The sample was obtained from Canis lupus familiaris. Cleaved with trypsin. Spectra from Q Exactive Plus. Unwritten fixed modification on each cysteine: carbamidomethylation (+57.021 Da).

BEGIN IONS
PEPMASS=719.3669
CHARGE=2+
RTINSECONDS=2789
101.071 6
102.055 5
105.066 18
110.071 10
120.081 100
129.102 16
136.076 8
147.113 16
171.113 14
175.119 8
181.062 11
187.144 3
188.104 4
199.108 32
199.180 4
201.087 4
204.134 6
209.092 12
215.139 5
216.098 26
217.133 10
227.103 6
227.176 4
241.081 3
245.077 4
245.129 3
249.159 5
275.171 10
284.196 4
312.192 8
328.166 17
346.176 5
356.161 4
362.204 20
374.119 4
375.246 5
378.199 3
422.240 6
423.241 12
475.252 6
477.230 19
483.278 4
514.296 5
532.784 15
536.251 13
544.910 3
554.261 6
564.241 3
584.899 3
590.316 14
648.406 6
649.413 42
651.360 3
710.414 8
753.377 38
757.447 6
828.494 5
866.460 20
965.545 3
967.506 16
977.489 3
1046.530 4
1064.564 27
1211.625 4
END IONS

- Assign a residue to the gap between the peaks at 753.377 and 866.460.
  The match is leucine or isoleucine (L/I): gap 113.083, residue mass 113.084.

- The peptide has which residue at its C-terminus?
  The residue is lysine (K).

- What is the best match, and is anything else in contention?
  EPFPTIYIDSQK
Posterior probability: 99%

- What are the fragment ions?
  120.081,imm. F
753.377,y6
199.108,a2
1064.564,y9
216.098,int. SQ
866.460,y7
362.204,y3
477.230,y4
129.102,y1-H2O
147.113,y1
967.506,y8
532.784,y9 2+
590.316,y5
209.092,b2-H2O
217.133,int. PF-CO
275.171,y2
312.192,int. PTI
136.076,imm. Y
554.261,b5-H2O
101.071,imm. Q
475.252,y8-H2O 2+
227.103,b2
346.176,a3
102.055,a1
215.139,int. TI
356.161,b3-H2O
1211.625,y10
188.104,int. SQ-CO
245.129,int. PF
378.199,int. TIY
187.144,int. TI-CO

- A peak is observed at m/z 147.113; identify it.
  Assignment for m/z 147.113: y1, i.e. the last residue (K), charge 1+.